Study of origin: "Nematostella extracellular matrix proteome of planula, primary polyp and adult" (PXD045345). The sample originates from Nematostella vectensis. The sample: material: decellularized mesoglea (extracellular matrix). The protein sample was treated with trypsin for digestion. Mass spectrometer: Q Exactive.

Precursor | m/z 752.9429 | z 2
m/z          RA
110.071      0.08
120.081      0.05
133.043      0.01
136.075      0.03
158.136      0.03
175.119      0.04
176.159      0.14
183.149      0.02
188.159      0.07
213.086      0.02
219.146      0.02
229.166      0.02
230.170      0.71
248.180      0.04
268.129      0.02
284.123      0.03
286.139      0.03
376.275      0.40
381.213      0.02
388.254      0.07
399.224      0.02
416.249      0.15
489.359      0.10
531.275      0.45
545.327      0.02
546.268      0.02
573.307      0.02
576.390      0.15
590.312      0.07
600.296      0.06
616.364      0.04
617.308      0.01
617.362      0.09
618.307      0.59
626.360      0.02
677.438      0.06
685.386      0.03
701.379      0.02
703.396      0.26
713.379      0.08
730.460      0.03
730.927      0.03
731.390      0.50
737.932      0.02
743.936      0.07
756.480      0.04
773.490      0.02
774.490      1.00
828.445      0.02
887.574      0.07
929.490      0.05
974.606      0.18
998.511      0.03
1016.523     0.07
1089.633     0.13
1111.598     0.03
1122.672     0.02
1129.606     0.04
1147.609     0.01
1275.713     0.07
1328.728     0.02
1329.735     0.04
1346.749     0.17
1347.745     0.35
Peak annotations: 376.275 y1 +K[+229.1629], 489.359 y2 +I, 576.390 y3 +S, 677.438 y4 +T, 774.490 y5 +P, 887.574 y6 +I, 974.606 y7 +S, 1089.633 y8 +D, 416.249 b1 +[+229.1629]-W, 531.275 b2 +D, 618.307 b3 +S, 731.390 b4 +I, 828.445 b5 +P, 929.490 b6 +T, 1016.523 b7 +S, 1129.606 b8 +I, 756.480 y5-H2O, 600.296 b3-H2O, 713.379 b4-H2O, 998.511 b7-H2O, 1111.598 b8-H2O, 388.254 a1, 590.312 a3, 703.396 a4, 743.936 precursor-H2O^2, 268.129 PTS-H2O internal, 286.139 PTS internal, 399.224 SIPT internal, 230.170 tag ion
Proposed peptides:
1) [+229.1629]-WDSIPTSIK[+229.1629] [0.99]
Modifications: a TMT 6/10/11-plex tag on the N-terminus and a TMT 6/10/11-plex tag on K9; Molecular formula: C64[13C]8H115N13[15N]2O19; Calculated mass: 1503.8703 Da; Matched intensity: 77%; Backbone bonds with an ion: 8 of 8; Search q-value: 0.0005; Protein: Uncharacterized protein (NEMVEDRAFT_v1g199871, A7RNV2); Protein positions: 150-158; Organism: Nematostella vectensis; Order taken from the database: none